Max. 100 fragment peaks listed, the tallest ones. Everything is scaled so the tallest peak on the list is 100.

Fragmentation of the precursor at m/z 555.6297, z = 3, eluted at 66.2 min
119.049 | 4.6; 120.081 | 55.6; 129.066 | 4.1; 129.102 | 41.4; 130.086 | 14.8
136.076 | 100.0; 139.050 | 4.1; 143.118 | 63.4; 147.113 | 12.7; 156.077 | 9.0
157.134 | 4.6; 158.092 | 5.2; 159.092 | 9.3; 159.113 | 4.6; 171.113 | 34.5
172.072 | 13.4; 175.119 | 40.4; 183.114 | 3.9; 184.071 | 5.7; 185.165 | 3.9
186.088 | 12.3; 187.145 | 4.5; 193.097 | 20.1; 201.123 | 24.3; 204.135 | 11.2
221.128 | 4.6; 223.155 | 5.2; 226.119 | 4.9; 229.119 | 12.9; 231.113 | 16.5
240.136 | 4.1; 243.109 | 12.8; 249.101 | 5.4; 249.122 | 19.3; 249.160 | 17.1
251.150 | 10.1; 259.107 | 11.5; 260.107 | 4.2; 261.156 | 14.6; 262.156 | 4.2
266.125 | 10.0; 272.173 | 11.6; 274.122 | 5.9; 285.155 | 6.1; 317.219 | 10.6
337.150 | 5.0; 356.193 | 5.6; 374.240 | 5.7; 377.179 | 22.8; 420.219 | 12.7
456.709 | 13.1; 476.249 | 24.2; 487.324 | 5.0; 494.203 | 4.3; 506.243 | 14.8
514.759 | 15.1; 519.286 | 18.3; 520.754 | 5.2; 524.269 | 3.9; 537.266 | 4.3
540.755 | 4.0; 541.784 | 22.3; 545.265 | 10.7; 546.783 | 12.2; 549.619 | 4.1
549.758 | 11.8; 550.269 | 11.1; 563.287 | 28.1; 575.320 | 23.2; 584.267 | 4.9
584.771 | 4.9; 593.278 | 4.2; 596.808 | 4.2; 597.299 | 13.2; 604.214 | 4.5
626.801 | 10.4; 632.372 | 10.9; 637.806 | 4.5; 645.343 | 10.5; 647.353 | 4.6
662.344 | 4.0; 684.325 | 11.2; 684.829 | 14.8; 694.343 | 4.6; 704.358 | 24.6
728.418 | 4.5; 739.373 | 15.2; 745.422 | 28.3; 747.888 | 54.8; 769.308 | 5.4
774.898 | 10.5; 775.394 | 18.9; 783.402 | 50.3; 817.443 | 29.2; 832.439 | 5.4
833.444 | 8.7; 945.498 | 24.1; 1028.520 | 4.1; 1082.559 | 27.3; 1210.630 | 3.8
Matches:
1. VAGNLQHQLEVVSDR, very strong, 99%
Modified residues: none
Formula: C70H117N23O24
Bond coverage: 11 of 14
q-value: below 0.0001
From protein: Dystrophin (NEMVEDRAFT_v1g105253, A7S5C8)
Position in protein: 154-168
Neutral mass: 1663.867 Da
Order not fixed by the main ion series: G3-L5, S13-D14
Fragment ions: y1 175.119, y3 377.179, y4 476.249, y5 575.320, y6 704.358, y7 817.443, y8 945.498, y9 1082.559, y9++ 541.784, y10 1210.630, y13++ 747.888, y14++ 783.402, b2 171.113, y1-NH3 158.092, y10-H2O++ 596.808, y10-NH3++ 597.299, y13-NH3++ 739.373, y14-NH3++ 774.898, b10-NH3++ 537.266, a2 143.118, precursor-H2O+++ 549.619, internal AGN 243.109, internal GNL 285.155, internal NLQ 356.193, y14-NH3++ 13C 775.394

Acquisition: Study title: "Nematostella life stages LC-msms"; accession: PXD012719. The sample was taken from Nematostella vectensis. Enzyme used for proteolysis: trypsin. Precursors were fragmented using HCD; instrument: Q Exactive.